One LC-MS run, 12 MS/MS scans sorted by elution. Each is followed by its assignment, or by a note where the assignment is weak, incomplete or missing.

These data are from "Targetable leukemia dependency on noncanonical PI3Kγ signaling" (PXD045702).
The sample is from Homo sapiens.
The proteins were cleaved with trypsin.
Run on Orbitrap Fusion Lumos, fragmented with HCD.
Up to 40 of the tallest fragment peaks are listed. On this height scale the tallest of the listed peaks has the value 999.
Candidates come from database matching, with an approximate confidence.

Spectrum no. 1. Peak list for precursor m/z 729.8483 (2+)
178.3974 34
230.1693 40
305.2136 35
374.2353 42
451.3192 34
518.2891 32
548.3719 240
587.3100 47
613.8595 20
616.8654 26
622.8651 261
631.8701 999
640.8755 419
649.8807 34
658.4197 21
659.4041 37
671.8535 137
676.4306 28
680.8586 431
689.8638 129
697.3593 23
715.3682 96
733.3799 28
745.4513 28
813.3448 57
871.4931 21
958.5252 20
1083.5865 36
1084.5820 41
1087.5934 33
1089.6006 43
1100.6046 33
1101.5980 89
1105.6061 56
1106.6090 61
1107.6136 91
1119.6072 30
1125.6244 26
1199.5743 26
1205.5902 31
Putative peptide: [TMTpro]-S[Phospho]GSS[Phospho]QPK[TMTpro] (highly likely, 85%); [TMTpro]-SGS[Phospho]S[Phospho]QPK[TMTpro] (less likely, 10%)
Localization is not certain.
Molecular formula: C43[13C]14H99N11[15N]4O24P2
Protein: Serine/arginine repetitive matrix protein 2 (SRRM2, Q9UQ35)
Protein positions: 799-805
Organism: Homo sapiens
Fragment assignments, taking the likeliest candidate: 451.3192 y1, 548.3719 y2, 676.4306 y3, 658.4197 y3-H2O, 659.4041 y3-NH3, 745.4513 y4-H3PO4, 518.2891 b3-H3PO4, 813.3448 b5-H3PO4, 680.8586 prec-H3PO4++, 305.2136 tag ion

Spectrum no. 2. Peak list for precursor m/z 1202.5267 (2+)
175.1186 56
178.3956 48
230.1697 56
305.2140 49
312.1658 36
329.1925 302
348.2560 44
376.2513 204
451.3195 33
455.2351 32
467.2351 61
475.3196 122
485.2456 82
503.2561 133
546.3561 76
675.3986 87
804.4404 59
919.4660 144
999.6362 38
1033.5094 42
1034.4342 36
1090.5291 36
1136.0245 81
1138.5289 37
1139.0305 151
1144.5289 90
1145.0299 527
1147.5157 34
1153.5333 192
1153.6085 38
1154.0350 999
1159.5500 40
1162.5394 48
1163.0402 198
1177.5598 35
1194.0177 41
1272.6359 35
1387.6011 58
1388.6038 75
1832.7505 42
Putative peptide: [TMTpro]-AVAEEDNGS[Phospho]IGEETDSSPGR (highly likely, 95%)
Molecular formula: C87[13C]7H152N25[15N]2O44P
Protein: Stromal interaction molecule 1 (STIM1, Q13586)
Protein positions: 652-671
Organism: Homo sapiens
Fragment assignments: 175.1186 y1, 329.1925 y3, 503.2561 y5, 1034.4342 y10, 1147.5157 y11, 376.2513 b1, 475.3196 b2, 546.3561 b3, 675.3986 b4, 804.4404 b5, 919.4660 b6, 1033.5094 b7, 1090.5291 b8, 312.1658 y3-NH3, 485.2456 y5-H2O, 1387.6011 y14-H3PO4, 1159.5500 b9-H3PO4, 1272.6359 b10-H3PO4, 348.2560 a1, 1153.5333 prec-H3PO4++, 1194.0177 prec-NH3++, 305.2140 tag ion, 1388.6038 y14-H3PO4 M+1

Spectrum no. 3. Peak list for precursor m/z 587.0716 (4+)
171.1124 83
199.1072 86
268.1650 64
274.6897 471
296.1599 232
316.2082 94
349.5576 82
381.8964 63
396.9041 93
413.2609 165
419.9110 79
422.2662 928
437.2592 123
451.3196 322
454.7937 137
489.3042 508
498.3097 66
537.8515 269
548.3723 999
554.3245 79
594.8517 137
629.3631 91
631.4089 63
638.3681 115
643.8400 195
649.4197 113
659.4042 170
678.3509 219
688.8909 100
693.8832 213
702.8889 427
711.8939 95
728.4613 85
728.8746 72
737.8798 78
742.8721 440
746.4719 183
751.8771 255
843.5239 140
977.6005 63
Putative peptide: [TMTpro]-K[TMTpro]GNS[Phospho]PNSEPPTPK[TMTpro] (almost certain, 99%)
Molecular formula: C81[13C]21H169N20[15N]6O33P
Protein: Protein PRRC2A (PRRC2A, P48634)
Protein positions: 377-389
Organism: Homo sapiens
Fragment assignments: 451.3196 y1, 548.3723 y2, 274.6897 y2++, 649.4197 y3, 746.4719 y4, 843.5239 y5, 422.2662 y5++, 454.7937 b3++, 643.8400 b6++, 751.8771 b8++, 631.4089 y3-H2O, 316.2082 y3-H2O++, 728.4613 y4-H2O, 413.2609 y5-H2O++, 977.6005 b4-H3PO4, 489.3042 b4-H3PO4++, 594.8517 b6-H3PO4++, 638.3681 b7-H3PO4++, 678.3509 b7-H2O++, 702.8889 b8-H3PO4++, 742.8721 b8-H2O++, 171.1124 internal-PT-CO, 199.1072 internal-PT, 296.1599 internal-PPT

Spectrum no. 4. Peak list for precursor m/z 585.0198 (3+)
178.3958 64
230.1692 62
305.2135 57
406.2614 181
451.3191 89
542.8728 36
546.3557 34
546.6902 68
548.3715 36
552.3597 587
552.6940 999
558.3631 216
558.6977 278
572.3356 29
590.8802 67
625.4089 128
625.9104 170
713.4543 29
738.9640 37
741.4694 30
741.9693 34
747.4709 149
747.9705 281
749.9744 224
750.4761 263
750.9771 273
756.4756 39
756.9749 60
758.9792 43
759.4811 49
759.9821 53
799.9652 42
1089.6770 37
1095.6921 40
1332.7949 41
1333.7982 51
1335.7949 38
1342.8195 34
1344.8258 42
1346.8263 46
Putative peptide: [TMTpro]-TPS[Phospho]ISK[TMTpro]K[TMTpro] (more likely than not, 70%); [TMTpro]-TPSIS[Phospho]K[TMTpro]K[TMTpro] (less likely, 25%)
Localization is not certain.
Protein: Rho GTPase-activating protein 45 (ARHGAP45, Q92619)
Protein positions: 12-18
Organism: Homo sapiens
Fragment assignments, taking the likeliest candidate: 451.3191 y1, 406.2614 b1, 625.4089 y6-H3PO4++, 572.3356 b3-H3PO4, 552.3597 prec-H3PO4+++, 305.2135 tag ion, 552.6940 prec-H3PO4+++ M+1, 625.9104 y6-H3PO4++ M+1

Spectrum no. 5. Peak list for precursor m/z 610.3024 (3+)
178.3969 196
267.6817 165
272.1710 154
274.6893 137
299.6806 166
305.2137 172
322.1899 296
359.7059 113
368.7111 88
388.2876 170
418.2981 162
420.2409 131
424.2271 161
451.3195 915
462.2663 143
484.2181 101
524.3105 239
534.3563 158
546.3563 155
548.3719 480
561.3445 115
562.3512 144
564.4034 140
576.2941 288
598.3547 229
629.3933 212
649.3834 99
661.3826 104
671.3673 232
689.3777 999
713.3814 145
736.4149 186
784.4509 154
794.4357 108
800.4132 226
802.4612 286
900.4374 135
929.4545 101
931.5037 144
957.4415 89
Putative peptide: [TMTpro]-DSS[Phospho]LLESDM[Oxidation]K[TMTpro] (more likely than not, 75%); [TMTpro]-DS[Phospho]SLLESDM[Oxidation]K[TMTpro] (less likely, 25%)
Localization is not certain.
Protein: Nuclear valosin-containing protein-like (NVL, O15381)
Protein positions: 209-218
Organism: Homo sapiens
Fragment assignments, taking the likeliest candidate: 451.3195 y1, 598.3547 y2, 299.6806 y2++, 713.3814 y3, 800.4132 y4, 929.4545 y5, 420.2409 b1, 900.4374 b5, 534.3563 y2-CH4SO, 267.6817 y2-CH4SO++, 649.3834 y3-CH4SO, 736.4149 y4-CH4SO, 576.2941 b3-H3PO4, 689.3777 b4-H3PO4, 802.4612 b5-H3PO4, 931.5037 b6-H3PO4, 305.2137 tag ion

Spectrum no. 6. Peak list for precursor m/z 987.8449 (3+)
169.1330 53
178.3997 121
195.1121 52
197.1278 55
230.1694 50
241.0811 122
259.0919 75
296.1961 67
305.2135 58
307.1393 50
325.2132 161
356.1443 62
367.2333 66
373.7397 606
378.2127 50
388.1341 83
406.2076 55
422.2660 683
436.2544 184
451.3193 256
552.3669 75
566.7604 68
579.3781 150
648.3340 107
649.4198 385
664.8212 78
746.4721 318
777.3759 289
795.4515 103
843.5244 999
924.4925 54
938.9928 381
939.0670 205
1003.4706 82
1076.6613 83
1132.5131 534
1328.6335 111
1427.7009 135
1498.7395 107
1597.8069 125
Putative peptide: [TMTpro]-MPDEPEEPVVAVSS[Phospho]PAVPPPTK[TMTpro] (highly likely, 85%); [TMTpro]-MPDEPEEPVVAVS[Phospho]SPAVPPPTK[TMTpro] (less likely, 10%)
Localization is not certain.
Molecular formula: C117[13C]14H212N25[15N]4O43PS
Protein: Bromodomain-containing protein 4 (BRD4, O60885)
Protein positions: 457-478
Organism: Homo sapiens
Fragment assignments, taking the likeliest candidate: 451.3193 y1, 552.3669 y2, 649.4198 y3, 325.2132 y3++, 746.4721 y4, 373.7397 y4++, 843.5244 y5, 422.2660 y5++, 436.2544 b1, 648.3340 b3, 777.3759 b4, 1003.4706 b6, 1132.5131 b7, 1328.6335 b9, 1427.7009 b10, 1498.7395 b11, 1597.8069 b12, 169.1330 internal-PV-CO, 195.1121 internal-PP, 197.1278 internal-PV, 241.0811 internal-EE-H2O, 259.0919 internal-EE, 296.1961 internal-PVV, 356.1443 internal-EPE, 367.2333 internal-PVVA, 305.2135 tag ion

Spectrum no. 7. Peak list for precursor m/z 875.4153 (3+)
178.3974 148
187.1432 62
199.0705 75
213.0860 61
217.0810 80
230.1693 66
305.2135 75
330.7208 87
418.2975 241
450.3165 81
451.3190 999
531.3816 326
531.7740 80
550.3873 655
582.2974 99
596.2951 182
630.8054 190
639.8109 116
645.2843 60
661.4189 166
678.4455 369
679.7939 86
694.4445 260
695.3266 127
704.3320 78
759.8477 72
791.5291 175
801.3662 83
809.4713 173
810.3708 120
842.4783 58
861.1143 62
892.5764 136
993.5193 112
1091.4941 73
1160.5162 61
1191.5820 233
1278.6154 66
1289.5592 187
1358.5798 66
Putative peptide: [TMTpro]-IIYDS[Phospho]DS[Phospho]ESEETLQVK[TMTpro] (almost certain, 98%)
Molecular formula: C95[13C]14H178N20[15N]4O45P2
Protein: Replication factor C subunit 1 (RFC1, P35251)
Protein positions: 65-80
Organism: Homo sapiens
Fragment assignments: 451.3190 y1, 550.3873 y2, 678.4455 y3, 791.5291 y4, 892.5764 y5, 418.2975 b1, 531.3816 b2, 694.4445 b3, 809.4713 b4, 1091.4941 b6, 661.4189 y3-NH3, 993.5193 b6-H3PO4, 1160.5162 b7-H3PO4, 1289.5592 b8-H3PO4, 199.0705 internal-ES-H2O, 217.0810 internal-ES, 305.2135 tag ion

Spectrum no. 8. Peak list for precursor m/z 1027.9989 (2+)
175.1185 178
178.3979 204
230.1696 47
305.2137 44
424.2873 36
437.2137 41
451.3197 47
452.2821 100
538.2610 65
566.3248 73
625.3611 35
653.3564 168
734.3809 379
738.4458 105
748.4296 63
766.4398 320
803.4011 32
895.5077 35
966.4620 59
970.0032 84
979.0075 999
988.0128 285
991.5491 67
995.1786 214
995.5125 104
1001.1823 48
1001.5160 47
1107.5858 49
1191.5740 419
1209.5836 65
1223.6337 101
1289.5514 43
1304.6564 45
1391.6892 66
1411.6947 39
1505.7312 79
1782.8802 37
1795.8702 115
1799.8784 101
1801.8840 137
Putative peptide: [TMTpro]-FNSLPQYS[Phospho]PVTFDR (almost certain, 99%)
Molecular formula: C85[13C]7H137N20[15N]2O29P
Protein: HMG box transcription factor BBX (BBX, Q8WY36)
Protein positions: 697-710
Organism: Homo sapiens
Fragment assignments: 175.1185 y1, 437.2137 y3, 538.2610 y4, 734.3809 y6, 1289.5514 y10, 452.2821 b1, 566.3248 b2, 653.3564 b3, 766.4398 b4, 991.5491 b6, 803.4011 y7-H3PO4, 966.4620 y8-H3PO4, 1191.5740 y10-H3PO4, 1304.6564 y11-H3PO4, 1391.6892 y12-H3PO4, 1505.7312 y13-H3PO4, 748.4296 b4-H2O, 1223.6337 b8-H3PO4, 424.2873 a1, 625.3611 a3, 738.4458 a4, 979.0075 prec-H3PO4++, 305.2137 tag ion

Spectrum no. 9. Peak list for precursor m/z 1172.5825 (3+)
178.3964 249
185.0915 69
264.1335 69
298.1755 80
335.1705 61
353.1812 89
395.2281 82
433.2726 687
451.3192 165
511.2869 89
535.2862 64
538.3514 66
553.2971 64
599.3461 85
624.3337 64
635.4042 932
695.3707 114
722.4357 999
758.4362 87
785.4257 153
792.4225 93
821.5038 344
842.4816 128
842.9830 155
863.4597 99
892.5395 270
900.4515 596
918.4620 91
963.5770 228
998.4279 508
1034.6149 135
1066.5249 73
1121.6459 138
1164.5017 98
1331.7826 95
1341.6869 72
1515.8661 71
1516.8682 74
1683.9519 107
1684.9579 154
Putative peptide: [TMTpro]-QPS[Phospho]WDPS[Phospho]PVSSTVPAPSPLSAAAVSPSK[TMTpro] (more likely than not, 80%); [TMTpro]-QPS[Phospho]WDPSPVSS[Phospho]TVPAPSPLSAAAVSPSK[TMTpro] (less likely, 10%); [TMTpro]-QPS[Phospho]WDPSPVS[Phospho]STVPAPSPLSAAAVSPSK[TMTpro] (less likely, 10%)
Localization is not certain.
Protein: Reticulon-4 (RTN4, Q9NQC3)
Protein positions: 105-132
Organism: Homo sapiens
Fragment assignments, taking the likeliest candidate: 451.3192 y1, 538.3514 y2, 635.4042 y3, 722.4357 y4, 821.5038 y5, 892.5395 y6, 963.5770 y7, 1034.6149 y8, 1121.6459 y9, 1331.7826 y11, 1515.8661 y13, 758.4362 y13++, 1683.9519 y15, 842.4816 y15++, 433.2726 b1, 998.4279 b5, 599.3461 b3-H3PO4, 785.4257 b4-H3PO4, 900.4515 b5-H3PO4, 1164.5017 b7-H3PO4, 185.0915 internal-PS, 298.1755 internal-TVP, 353.1812 internal-PAPS, 395.2281 internal-PSPL, 511.2869 internal-PLSAAA, 553.2971 internal-PSPLSA, 842.9830 y15++ M+1, 1516.8682 y13 M+1, 1684.9579 y15 M+1

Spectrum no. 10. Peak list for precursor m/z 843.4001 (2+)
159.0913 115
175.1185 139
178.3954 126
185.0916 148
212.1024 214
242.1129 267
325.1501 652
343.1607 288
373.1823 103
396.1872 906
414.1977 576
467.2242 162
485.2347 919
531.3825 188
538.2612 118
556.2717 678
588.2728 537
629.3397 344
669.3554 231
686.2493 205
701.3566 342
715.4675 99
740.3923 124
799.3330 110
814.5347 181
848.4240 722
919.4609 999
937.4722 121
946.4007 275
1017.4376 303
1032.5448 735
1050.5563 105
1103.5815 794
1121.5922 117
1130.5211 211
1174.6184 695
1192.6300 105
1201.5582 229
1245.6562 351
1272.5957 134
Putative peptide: [Acetyl]-AAGTAAALAFLSQES[Phospho]R (highly likely, 90%); [Acetyl]-AAGTAAALAFLS[Phospho]QESR (less likely, 5%)
Localization is not certain.
Molecular formula: C69H113N20O27P
Protein: Nucleoplasmin-3 (NPM3, O75607)
Protein positions: 2-17
Organism: Homo sapiens
Fragment assignments, taking the likeliest candidate: 175.1185 y1, 686.2493 y5, 799.3330 y6, 946.4007 y7, 1017.4376 y8, 1130.5211 y9, 1201.5582 y10, 1272.5957 y11, 185.0916 b2, 242.1129 b3, 343.1607 b4, 414.1977 b5, 485.2347 b6, 556.2717 b7, 669.3554 b8, 740.3923 b9, 373.1823 y3-H3PO4, 588.2728 y5-H3PO4, 701.3566 y6-H3PO4, 848.4240 y7-H3PO4, 919.4609 y8-H3PO4, 1032.5448 y9-H3PO4, 1103.5815 y10-H3PO4, 1174.6184 y11-H3PO4, 1245.6562 y12-H3PO4, 325.1501 b4-H2O, 396.1872 b5-H2O, 467.2242 b6-H2O, 538.2612 b7-H2O

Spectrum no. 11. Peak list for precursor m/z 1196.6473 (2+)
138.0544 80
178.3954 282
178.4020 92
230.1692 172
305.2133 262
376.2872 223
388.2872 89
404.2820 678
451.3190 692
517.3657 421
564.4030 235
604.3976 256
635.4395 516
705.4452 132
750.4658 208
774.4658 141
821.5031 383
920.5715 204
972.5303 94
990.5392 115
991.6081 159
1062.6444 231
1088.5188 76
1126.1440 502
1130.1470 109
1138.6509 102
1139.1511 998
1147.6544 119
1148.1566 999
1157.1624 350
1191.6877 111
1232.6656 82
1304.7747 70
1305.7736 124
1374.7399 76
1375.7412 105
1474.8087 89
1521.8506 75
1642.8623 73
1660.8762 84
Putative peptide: [TMTpro]-VLSTS[Phospho]TDLEAAVADALK[TMTpro] (more likely than not, 80%); [TMTpro]-VLSTST[Phospho]DLEAAVADALK[TMTpro] (less likely, 15%)
Localization is not certain.
Protein: CLIP-associating protein 1 (CLASP1, Q7Z460)
Protein positions: 793-809
Organism: Homo sapiens
Fragment assignments, taking the likeliest candidate: 451.3190 y1, 564.4030 y2, 635.4395 y3, 750.4658 y4, 821.5031 y5, 920.5715 y6, 991.6081 y7, 1062.6444 y8, 1191.6877 y9, 1304.7747 y10, 404.2820 b1, 517.3657 b2, 604.3976 b3, 705.4452 b4, 1088.5188 b7, 774.4658 b5-H3PO4, 990.5392 b7-H3PO4, 1232.6656 b9-H3PO4, 1374.7399 b11-H3PO4, 376.2872 a1, 1147.6544 prec-H3PO4++, 305.2133 tag ion, 1375.7412 b11-H3PO4 M+1

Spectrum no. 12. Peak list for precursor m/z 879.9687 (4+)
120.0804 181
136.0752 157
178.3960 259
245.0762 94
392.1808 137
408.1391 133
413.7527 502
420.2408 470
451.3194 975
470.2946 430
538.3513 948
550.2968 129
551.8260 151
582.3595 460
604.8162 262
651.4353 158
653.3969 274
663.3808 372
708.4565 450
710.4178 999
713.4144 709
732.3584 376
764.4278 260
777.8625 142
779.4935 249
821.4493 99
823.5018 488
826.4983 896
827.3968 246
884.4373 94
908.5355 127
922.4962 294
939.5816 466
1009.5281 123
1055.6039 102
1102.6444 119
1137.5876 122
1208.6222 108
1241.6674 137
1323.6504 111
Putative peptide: [TMTpro]-DPPVILYDEATSSLDSITEETILGAMK[TMTpro] (highly likely, 90%)
Molecular formula: C143[13C]14H256N30[15N]4O53S
Protein: Iron-sulfur clusters transporter ABCB7, mitochondrial (ABCB7, O75027)
Protein positions: 626-652
Organism: Homo sapiens
Fragment assignments: 451.3194 y1, 582.3595 y2, 653.3969 y3, 710.4178 y4, 823.5018 y5, 420.2408 b1, 713.4144 b4, 826.4983 b5, 939.5816 b6, 1102.6444 b7, 245.0762 internal-DE, 392.1808 internal-LYD, 408.1391 internal-YDE, 136.0752 imm Y